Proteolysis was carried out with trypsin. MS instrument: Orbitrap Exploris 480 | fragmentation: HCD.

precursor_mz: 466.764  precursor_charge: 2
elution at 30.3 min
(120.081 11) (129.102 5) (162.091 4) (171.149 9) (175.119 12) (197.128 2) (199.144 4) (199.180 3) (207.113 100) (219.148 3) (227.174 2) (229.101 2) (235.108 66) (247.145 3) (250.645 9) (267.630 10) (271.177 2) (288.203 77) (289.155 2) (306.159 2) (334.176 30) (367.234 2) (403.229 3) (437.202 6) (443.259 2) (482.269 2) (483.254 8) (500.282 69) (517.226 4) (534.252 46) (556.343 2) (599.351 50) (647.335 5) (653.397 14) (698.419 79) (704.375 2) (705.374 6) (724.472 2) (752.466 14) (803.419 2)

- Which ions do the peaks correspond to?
  175.12 -> y1, 288.20 -> y2, 403.23 -> y3, 500.28 -> y4, 250.65 -> y4++, 599.35 -> y5, 698.42 -> y6, 235.11 -> b2, 334.18 -> b3, 271.18 -> y2-NH3, 482.27 -> y4-H2O, 483.25 -> y4-NH3, 207.11 -> a2, 171.15 -> internal VV-CO, 197.13 -> internal VP, 199.14 -> internal VV, 219.15 -> internal FV-CO, 247.15 -> internal FV, 120.08 -> imm F

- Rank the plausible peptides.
  SFVVPDLR
Posterior probability: 0.99
Lower-ranked matches: none

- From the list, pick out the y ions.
  y1, y2, y3, y4, y5 and y6.

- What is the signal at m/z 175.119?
  What appears at m/z 175.119 is y1, namely the last residue (R), charge 1+.